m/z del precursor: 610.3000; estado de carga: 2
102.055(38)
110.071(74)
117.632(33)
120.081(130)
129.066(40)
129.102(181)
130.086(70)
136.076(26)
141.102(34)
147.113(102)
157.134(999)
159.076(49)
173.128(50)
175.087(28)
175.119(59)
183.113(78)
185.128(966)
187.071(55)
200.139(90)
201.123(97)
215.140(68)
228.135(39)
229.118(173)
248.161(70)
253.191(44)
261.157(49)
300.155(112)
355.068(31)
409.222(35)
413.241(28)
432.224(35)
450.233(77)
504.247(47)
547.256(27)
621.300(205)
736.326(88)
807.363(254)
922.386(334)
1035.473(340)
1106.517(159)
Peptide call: IALDADGNW[Oxidation]TK
Certainty: 0.90
Alternative assignments: none close
Formula: C53H82N14O19; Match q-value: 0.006; Species: Bacillus subtilis; Measured neutral mass: 1218.585 Da; Order not shown by the fragments: G7-N8
Fragment ions: 147.11 [y1], 248.16 [y2], 450.23 [y3], 621.30 [y5], 736.33 [y6], 807.36 [y7], 922.39 [y8], 1035.47 [y9], 1106.52 [y10], 185.13 [b2], 413.24 [b4], 129.10 [y1-H2O], 130.09 [y1-NH3], 432.22 [y3-H2O], 547.26 [y4-NH3], 157.13 [a2], 159.08 [int. DA-CO], 187.07 [int. DA], 201.12 [int. LD-CO], 229.12 [int. LD], 300.16 [int. ALD]

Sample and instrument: The sample was obtained from Bacillus subtilis subsp. subtilis str. 168. Recorded for this sample: strain: 168. The protein sample was treated with trypsin for digestion. Instrument used: Q Exactive.